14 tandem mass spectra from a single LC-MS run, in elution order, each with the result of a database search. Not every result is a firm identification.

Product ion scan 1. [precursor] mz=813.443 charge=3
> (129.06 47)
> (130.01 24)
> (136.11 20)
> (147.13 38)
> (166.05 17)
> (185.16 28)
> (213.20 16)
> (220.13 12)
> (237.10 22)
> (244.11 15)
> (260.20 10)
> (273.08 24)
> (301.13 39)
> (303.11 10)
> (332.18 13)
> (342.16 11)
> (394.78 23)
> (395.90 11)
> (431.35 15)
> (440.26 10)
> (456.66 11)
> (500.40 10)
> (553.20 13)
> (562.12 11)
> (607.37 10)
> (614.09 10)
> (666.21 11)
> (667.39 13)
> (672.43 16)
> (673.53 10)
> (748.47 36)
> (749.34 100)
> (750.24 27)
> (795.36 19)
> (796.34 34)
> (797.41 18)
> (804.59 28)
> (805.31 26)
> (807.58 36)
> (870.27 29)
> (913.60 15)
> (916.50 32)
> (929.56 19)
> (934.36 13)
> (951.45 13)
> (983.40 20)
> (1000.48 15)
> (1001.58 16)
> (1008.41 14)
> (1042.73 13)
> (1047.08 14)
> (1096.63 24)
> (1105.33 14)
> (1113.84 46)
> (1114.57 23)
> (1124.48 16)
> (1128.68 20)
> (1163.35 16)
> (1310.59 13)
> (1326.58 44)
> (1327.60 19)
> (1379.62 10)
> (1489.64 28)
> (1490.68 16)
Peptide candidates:
1. LVSLGRPDIGSSQQAQQELQRK: 0.99
Species: Xenopus laevis
Fragment assignments:
mz,ion
147.13,y1
303.11,y2
431.35,y3
929.56,y7
1000.48,y8
1128.68,y9
672.43,y11 2+
1113.84,y20 2+
1163.35,y21 2+
213.20,b2
951.45,b9
1008.41,b10
1310.59,b13
129.06,y1-H2O
185.16,a2
807.58,prec-H2O 3+

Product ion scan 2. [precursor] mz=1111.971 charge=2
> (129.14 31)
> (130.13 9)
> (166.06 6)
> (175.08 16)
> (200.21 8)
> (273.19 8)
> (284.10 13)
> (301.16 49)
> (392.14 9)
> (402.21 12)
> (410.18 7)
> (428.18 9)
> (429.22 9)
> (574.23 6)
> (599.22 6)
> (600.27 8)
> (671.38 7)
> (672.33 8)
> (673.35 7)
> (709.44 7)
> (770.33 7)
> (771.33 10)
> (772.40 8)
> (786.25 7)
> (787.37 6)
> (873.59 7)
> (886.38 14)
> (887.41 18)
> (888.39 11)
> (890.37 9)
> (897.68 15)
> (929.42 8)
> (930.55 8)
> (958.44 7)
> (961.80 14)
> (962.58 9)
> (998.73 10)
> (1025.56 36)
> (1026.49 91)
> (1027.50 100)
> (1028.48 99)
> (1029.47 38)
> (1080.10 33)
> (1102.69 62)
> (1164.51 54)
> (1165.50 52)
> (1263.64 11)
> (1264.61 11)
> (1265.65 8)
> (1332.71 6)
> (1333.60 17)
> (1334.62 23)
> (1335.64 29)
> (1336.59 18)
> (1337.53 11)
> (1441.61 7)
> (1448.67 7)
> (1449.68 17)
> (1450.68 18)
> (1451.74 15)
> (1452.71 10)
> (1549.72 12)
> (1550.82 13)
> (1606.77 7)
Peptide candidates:
1. YHTSQTGDEM(ox)ASLTEYMSR: 0.70
2. YHTSQTGDEMASLTEYM(ox)SR: 0.15
Fragment assignments (first sequence):
mz,ion
175.08,y1
786.25,y6
1333.60,y11
1448.67,y12
1606.77,y14
961.80,y17 2+
301.16,b2
402.21,b3
890.37,b8
599.22,b5-H2O
600.27,b5-NH3
873.59,b8-NH3
273.19,a2
1102.69,prec-H2O 2+

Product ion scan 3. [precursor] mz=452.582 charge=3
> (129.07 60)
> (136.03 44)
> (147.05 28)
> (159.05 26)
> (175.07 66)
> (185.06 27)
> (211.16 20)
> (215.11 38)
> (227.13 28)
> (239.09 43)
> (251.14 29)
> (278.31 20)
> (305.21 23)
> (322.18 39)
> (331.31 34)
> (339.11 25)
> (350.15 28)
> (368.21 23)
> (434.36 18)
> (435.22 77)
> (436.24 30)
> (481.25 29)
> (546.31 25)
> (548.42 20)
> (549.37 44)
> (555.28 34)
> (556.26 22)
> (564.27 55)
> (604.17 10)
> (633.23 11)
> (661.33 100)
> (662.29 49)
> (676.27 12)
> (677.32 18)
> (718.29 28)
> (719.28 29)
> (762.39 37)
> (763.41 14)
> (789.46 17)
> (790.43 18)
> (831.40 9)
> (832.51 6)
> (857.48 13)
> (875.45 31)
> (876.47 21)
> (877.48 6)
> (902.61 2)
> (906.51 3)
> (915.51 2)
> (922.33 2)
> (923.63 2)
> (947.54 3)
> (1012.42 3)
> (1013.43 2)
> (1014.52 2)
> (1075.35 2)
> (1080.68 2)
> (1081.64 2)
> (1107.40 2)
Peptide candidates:
1. LETHLTPEIFR: 0.99
Fragment assignments:
mz,ion
175.07,y1
322.18,y2
435.22,y3
564.27,y4
661.33,y5
331.31,y5 2+
762.39,y6
875.45,y7
1012.42,y8
481.25,b4
305.21,y2-NH3
546.31,y4-H2O
857.48,y7-H2O
548.42,y9-H2O 2+
677.32,b6-H2O
339.11,b6-H2O 2+
215.11,a2
436.24,y3 isotope
662.29,y5 isotope
763.41,y6 isotope
876.47,y7 isotope
1013.43,y8 isotope

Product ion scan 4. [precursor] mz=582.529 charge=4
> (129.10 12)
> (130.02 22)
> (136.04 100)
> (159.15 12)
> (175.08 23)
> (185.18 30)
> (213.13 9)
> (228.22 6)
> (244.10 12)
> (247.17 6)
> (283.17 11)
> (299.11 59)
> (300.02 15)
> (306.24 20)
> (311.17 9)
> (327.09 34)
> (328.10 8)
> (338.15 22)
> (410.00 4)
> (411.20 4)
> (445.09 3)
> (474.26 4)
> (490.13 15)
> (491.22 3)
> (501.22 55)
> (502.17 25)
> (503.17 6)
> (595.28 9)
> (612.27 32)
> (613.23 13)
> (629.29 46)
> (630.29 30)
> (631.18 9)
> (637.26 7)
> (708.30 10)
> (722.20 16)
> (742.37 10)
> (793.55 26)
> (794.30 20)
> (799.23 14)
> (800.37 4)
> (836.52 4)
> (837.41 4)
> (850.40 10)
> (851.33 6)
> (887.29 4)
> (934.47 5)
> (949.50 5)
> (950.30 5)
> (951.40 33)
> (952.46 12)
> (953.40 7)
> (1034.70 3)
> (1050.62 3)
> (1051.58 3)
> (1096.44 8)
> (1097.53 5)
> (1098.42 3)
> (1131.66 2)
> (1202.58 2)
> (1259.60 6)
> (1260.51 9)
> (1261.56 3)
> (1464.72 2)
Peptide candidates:
1. YYYFVKPHDEWGLQYYR: 0.99
Fragment assignments:
mz,ion
175.08,y1
338.15,y2
501.22,y3
629.29,y4
742.37,y5
799.23,y6
722.20,y16 3+
327.09,b2
490.13,b3
637.26,b4
793.55,b12 2+
850.40,b13 2+
612.27,y4-NH3
1096.44,y8-H2O
299.11,a2
708.30,a5
136.04,Y immonium
159.15,W immonium
491.22,b3 isotope
613.23,y4-NH3 isotope
800.37,y6 isotope
1097.53,y8-H2O isotope

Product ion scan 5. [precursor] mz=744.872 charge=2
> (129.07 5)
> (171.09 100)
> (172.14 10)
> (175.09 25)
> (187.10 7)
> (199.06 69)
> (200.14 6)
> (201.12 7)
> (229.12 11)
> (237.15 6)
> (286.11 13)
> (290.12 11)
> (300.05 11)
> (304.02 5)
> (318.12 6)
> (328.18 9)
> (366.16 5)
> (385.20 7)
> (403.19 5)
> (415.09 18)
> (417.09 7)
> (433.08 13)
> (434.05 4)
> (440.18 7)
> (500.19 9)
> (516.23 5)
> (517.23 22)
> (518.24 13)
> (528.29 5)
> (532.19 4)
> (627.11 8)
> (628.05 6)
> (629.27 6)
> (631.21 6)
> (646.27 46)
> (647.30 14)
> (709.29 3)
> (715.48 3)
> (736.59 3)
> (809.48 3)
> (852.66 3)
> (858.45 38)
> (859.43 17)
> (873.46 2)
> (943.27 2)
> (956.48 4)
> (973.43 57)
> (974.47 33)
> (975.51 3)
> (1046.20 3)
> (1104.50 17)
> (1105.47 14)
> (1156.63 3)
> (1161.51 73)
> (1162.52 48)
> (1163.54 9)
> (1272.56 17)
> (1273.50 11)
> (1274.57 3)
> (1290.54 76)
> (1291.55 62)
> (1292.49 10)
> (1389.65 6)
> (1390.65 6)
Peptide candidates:
1. VVEGMDIVENLDR: 0.99
Fragment assignments:
mz,ion
175.09,y1
290.12,y2
403.19,y3
517.23,y4
646.27,y5
858.45,y7
973.43,y8
1104.50,y9
1161.51,y10
1290.54,y11
1389.65,y12
199.06,b2
328.18,b3
516.23,b5
631.21,b6
500.19,y4-NH3
956.48,y8-NH3
1272.56,y11-H2O
171.09,a2
300.05,a3
647.30,y5 isotope
859.43,y7 isotope
974.47,y8 isotope
1105.47,y9 isotope
1162.52,y10 isotope
1291.55,y11 isotope
1390.65,y12 isotope

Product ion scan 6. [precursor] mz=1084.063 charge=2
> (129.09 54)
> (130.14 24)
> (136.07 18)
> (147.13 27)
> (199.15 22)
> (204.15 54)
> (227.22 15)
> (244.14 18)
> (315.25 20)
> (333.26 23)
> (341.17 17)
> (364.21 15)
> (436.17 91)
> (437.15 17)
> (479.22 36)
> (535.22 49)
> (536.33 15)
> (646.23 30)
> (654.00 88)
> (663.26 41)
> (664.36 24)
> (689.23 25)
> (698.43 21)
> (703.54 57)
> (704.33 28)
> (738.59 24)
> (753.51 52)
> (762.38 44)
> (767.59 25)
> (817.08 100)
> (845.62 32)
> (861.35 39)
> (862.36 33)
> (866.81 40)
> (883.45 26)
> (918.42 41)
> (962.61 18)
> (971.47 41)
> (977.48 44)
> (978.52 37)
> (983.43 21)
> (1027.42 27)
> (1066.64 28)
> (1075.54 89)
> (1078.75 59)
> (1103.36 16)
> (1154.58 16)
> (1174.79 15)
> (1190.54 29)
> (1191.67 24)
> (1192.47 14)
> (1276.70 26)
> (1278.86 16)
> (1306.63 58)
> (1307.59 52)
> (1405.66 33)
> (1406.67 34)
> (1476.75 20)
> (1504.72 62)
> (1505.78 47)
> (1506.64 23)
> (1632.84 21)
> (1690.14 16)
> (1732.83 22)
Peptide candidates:
1. LLHDVRQDLTDVVQVCEGK: 0.99
Fragment assignments:
mz,ion
147.13,y1
204.15,y2
333.26,y3
436.17,y4
535.22,y5
663.26,y6
762.38,y7
861.35,y8
1190.54,y11
971.47,y17 2+
1027.42,y18 2+
227.22,b2
364.21,b3
479.22,b4
977.48,b8
1306.63,b11
654.00,b11 2+
1405.66,b12
703.54,b12 2+
1504.72,b13
1632.84,b14
817.08,b14 2+
129.09,y1-H2O
646.23,y6-NH3
199.15,a2
1476.75,a13
437.15,y4 isotope
536.33,y5 isotope
1307.59,b11 isotope
1406.67,b12 isotope
1505.78,b13 isotope

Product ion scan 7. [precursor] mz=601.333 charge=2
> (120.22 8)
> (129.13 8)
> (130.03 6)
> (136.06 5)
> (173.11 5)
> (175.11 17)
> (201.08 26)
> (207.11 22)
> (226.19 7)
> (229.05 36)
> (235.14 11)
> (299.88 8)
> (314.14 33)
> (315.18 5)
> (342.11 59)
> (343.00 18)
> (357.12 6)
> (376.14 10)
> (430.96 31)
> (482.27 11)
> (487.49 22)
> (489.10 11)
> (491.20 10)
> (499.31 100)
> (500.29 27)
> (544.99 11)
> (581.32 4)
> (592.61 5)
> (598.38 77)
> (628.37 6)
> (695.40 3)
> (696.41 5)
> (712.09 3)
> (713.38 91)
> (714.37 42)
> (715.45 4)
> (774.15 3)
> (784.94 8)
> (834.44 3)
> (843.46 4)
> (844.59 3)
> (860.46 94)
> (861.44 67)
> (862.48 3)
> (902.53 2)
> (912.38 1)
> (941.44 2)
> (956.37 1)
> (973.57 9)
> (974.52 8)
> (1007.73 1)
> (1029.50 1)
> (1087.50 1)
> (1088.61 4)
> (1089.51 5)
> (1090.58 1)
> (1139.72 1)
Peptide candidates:
1. (ac)-ADLFDVPKVR: 0.99
Species: Xenopus laevis
Fragment assignments:
mz,ion
175.11,y1
499.31,y4
598.38,y5
299.88,y5 2+
713.38,y6
357.12,y6 2+
860.46,y7
430.96,y7 2+
973.57,y8
487.49,y8 2+
1088.61,y9
544.99,y9 2+
229.05,b2
342.11,b3
489.10,b4
482.27,y4-NH3
581.32,y5-NH3
695.40,y6-H2O
696.41,y6-NH3
843.46,y7-NH3
201.08,a2
314.14,a3
120.22,F immonium
500.29,y4 isotope
714.37,y6 isotope
861.44,y7 isotope

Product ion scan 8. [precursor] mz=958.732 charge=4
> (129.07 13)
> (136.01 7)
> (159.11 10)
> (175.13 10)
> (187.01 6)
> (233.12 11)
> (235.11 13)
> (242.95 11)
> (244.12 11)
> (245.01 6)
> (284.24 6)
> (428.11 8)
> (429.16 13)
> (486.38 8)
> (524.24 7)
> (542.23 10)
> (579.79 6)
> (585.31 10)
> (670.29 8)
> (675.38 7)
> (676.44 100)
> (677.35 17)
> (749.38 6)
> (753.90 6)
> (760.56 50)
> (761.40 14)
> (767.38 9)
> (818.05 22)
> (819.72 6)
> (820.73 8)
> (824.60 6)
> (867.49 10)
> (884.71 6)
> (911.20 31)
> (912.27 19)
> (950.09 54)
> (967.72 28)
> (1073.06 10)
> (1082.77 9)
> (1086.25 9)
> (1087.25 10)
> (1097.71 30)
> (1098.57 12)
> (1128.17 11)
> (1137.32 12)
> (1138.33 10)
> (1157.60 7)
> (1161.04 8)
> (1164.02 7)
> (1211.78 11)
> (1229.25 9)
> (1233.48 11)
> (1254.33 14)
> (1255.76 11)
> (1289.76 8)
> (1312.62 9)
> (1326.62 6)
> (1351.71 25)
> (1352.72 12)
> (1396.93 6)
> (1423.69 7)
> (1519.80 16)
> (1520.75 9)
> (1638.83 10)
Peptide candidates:
1. IEWLQKNPDSPDTNPYLSVDPAPPAEEKDVPTLR: 0.99
Species: Xenopus laevis
Fragment assignments:
mz,ion
175.13,y1
486.38,y4
585.31,y5
1157.60,y10
1351.71,y12
676.44,y12 2+
1519.80,y14
760.56,y14 2+
818.05,y15 2+
867.49,y16 2+
911.20,y17 2+
967.72,y18 2+
1097.71,y20 2+
242.95,b2
429.16,b3
542.23,b4
670.29,b5
1211.78,b10
1423.69,b12
1638.83,b14
819.72,b14 2+
950.09,b16 2+
1289.76,b23 2+
524.24,b4-H2O
136.01,Y immonium
159.11,W immonium
1352.72,y12 isotope
1520.75,y14 isotope

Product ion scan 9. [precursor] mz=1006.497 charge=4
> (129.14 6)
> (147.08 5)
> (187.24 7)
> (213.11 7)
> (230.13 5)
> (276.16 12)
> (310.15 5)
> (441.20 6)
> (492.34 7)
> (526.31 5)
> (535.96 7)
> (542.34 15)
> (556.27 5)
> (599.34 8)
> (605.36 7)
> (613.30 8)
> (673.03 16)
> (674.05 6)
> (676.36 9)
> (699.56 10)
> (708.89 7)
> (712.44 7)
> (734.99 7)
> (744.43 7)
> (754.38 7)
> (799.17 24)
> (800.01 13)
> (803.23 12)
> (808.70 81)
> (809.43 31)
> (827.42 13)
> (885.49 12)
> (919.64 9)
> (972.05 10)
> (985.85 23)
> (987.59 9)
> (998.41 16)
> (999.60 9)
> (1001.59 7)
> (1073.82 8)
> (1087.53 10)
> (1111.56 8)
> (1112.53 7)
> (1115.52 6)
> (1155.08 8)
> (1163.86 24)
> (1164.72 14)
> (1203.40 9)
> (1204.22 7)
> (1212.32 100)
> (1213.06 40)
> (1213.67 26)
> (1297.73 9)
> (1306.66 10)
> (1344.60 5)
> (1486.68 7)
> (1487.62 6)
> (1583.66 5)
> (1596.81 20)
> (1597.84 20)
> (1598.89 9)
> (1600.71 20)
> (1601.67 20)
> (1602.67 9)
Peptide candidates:
1. GRVQTPDMTTQEAANPPDTAMTLPSDSVINAHAIMTLK: 0.90
Species: Xenopus laevis
Fragment assignments:
mz,ion
147.08,y1
492.34,y4
605.36,y5
676.36,y6
1111.56,y10
556.27,y10 2+
1297.73,y12
1596.81,y15
799.17,y15 2+
1115.52,y21 2+
1163.86,y22 2+
1212.32,y23 2+
808.70,y23 3+
441.20,b4
542.34,b5
754.38,b7
885.49,b8
1087.53,b10
1344.60,b12
673.03,b12 2+
1486.68,b14
1600.71,b15
129.14,y1-H2O
1583.66,b15-NH3
1155.08,y22-NH3 2+ or y22-H2O 2+
1112.53,y10 isotope
1487.62,b14 isotope
1597.84,y15 isotope
1601.67,b15 isotope

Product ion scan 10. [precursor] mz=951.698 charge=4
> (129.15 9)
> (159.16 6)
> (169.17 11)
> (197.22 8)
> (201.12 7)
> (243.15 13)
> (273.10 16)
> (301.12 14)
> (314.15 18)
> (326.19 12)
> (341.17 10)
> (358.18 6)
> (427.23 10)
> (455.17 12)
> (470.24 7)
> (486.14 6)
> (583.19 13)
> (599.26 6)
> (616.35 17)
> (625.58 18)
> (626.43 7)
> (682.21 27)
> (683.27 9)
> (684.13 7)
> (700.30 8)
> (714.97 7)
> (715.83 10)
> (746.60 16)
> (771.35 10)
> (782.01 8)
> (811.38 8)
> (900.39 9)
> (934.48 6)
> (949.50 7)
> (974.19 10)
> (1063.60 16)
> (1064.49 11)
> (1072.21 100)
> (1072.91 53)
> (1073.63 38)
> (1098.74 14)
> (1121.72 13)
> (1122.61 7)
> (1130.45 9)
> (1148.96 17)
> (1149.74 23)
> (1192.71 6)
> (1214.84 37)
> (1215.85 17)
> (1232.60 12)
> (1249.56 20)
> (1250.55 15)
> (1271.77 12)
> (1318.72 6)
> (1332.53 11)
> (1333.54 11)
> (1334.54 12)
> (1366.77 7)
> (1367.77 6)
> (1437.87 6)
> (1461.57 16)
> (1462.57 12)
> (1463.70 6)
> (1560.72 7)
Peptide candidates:
1. NWGSIKEAFSEIEAVPVEEQVETTETEATEEHGK: 0.99
Fragment assignments:
mz,ion
341.17,y3
470.24,y4
599.26,y5
700.30,y6
771.35,y7
900.39,y8
1130.45,y10
1332.53,y12
1461.57,y13
1560.72,y14
974.19,y17 2+
1072.21,y19 2+
1121.72,y20 2+
1149.74,y31 3+
301.12,b2
358.18,b3
1249.56,b11
625.58,b11 2+
746.60,b13 2+
782.01,b14 2+
129.15,y1-H2O
427.23,b4-H2O
1232.60,b11-NH3
273.10,a2
616.35,y11 2+ or b11-H2O 2+
682.21,y6-H2O or b12 2+
159.16,W immonium
1250.55,b11 isotope
1333.54,y12 isotope
1462.57,y13 isotope

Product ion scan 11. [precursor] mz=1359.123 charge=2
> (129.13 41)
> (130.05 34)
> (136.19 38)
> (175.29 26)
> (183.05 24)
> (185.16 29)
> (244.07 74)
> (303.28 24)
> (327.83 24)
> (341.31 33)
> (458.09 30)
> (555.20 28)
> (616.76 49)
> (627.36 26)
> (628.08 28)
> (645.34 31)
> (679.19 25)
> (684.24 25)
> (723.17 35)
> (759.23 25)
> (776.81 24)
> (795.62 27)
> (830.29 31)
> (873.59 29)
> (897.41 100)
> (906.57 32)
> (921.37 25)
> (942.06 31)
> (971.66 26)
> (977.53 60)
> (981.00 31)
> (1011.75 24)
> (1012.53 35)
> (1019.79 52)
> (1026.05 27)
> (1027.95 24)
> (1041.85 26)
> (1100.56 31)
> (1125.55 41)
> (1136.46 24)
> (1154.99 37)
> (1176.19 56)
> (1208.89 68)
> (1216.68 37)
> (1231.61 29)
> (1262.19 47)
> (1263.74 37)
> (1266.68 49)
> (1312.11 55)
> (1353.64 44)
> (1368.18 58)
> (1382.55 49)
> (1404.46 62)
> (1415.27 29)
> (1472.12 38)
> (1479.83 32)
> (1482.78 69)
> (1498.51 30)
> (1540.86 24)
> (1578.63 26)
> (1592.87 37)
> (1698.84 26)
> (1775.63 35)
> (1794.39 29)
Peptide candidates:
1. SVDGGDNIMMSKEDLLDMSPMYLR: 0.90
Fragment assignments:
mz,ion
175.29,y1
679.19,y5
897.41,y7
1012.53,y8
1125.55,y9
1353.64,y11
1482.78,y12
1208.89,y21 2+
645.34,b7
971.66,y16-H2O 2+
1027.95,y17-H2O 2+
627.36,b7-H2O
628.08,b7-NH3
136.19,Y immonium

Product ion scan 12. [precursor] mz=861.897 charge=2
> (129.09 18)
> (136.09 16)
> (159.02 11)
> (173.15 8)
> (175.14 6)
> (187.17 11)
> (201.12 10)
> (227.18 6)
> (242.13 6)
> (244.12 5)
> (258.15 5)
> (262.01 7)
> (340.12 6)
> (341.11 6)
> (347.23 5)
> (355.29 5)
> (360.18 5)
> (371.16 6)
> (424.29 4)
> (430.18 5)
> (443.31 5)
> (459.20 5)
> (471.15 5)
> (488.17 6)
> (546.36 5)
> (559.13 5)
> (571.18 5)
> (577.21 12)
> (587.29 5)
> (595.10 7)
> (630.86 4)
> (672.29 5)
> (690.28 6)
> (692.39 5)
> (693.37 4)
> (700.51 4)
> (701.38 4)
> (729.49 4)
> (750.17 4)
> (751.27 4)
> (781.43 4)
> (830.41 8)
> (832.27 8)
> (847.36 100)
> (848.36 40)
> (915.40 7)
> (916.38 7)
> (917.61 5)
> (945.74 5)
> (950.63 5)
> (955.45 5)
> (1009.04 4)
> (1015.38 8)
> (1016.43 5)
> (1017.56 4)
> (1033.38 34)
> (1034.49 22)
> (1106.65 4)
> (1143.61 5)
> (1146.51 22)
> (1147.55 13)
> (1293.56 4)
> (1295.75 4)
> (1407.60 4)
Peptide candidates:
1. DAEGGFLWPGFGENAR: 0.99
Fragment assignments:
mz,ion
175.14,y1
360.18,y3
546.36,y5
847.36,y8
424.29,y8 2+
1033.38,y9
1146.51,y10
1293.56,y11
1407.60,y13
187.17,b2
430.18,b5
577.21,b6
690.28,b7
471.15,y4-H2O
830.41,y8-NH3
1015.38,y9-H2O
559.13,b6-H2O
672.29,b7-H2O
955.45,b9-H2O
848.36,y8 isotope
1034.49,y9 isotope
1147.55,y10 isotope

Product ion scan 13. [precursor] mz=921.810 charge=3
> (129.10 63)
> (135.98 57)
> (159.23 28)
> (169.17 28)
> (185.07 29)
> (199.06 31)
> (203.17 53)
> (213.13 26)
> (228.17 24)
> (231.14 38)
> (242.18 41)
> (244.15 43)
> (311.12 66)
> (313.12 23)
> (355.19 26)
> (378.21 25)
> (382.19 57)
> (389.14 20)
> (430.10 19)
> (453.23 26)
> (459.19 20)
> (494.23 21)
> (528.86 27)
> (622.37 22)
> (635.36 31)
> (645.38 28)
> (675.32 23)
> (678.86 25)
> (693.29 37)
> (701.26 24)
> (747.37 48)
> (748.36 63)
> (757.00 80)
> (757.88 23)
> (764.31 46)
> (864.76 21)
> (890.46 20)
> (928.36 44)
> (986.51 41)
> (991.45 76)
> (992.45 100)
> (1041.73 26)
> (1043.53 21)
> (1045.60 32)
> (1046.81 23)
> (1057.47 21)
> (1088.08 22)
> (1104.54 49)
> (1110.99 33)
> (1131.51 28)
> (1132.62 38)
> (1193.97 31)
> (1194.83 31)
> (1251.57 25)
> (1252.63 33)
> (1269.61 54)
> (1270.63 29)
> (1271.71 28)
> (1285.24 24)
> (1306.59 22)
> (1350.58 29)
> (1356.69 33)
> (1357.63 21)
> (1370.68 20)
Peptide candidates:
1. QLAYQATGNLAPVNAFIGGLAAQEAM(ox)K: 0.90
Fragment assignments:
mz,ion
494.23,y4
622.37,y5
693.29,y6
764.31,y7
991.45,y10
1104.54,y11
1251.57,y12
242.18,b2
313.12,b3
675.32,b6
1131.51,b11
757.00,b15 2+
129.10,y1-H2O
459.19,b4-NH3
1043.53,b10-NH3
135.98,Y immonium

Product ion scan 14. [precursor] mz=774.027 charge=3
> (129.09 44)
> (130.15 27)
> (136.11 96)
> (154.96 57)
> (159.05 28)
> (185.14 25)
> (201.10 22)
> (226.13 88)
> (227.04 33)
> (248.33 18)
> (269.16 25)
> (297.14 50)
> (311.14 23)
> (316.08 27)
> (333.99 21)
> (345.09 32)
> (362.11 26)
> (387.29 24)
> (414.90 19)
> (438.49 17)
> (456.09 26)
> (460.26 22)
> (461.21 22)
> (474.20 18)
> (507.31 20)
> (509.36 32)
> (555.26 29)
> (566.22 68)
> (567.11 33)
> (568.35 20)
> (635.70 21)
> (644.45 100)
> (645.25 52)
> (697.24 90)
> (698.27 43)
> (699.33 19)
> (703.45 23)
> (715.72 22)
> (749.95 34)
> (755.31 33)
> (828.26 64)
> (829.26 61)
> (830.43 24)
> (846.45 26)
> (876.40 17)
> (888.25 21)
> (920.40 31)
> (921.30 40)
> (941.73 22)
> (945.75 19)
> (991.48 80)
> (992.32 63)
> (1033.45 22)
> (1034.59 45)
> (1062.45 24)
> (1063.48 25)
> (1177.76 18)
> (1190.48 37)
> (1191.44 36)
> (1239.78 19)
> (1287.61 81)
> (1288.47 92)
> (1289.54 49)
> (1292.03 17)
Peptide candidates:
1. SAGEEVAEFLPGAAYMMGFNTK: 0.99
Fragment assignments:
mz,ion
248.33,y2
362.11,y3
509.36,y4
566.22,y5
697.24,y6
828.26,y7
414.90,y7 2+
991.48,y8
1062.45,y9
1190.48,y11
1287.61,y12
644.45,y12 2+
159.05,b2
345.09,b4
474.20,b5
387.29,b8 2+
920.40,b9
1033.45,b10
129.09,y1-H2O
456.09,b5-H2O
555.26,b6-H2O
755.31,b8-H2O
136.11,Y immonium
567.11,y5 isotope
698.27,y6 isotope
992.32,y8 isotope

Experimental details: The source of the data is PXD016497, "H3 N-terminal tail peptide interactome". Source organism: Xenopus laevis. The sample: material: egg extract; extract: biotinylated H3.3 N-terminal tail peptide pull-down, streptavidin beads. The peptides come from proteins digested with trypsin. Measured on Orbitrap Fusion (HCD). Low-resolution MS/MS; allow 0.5 m/z on fragment masses.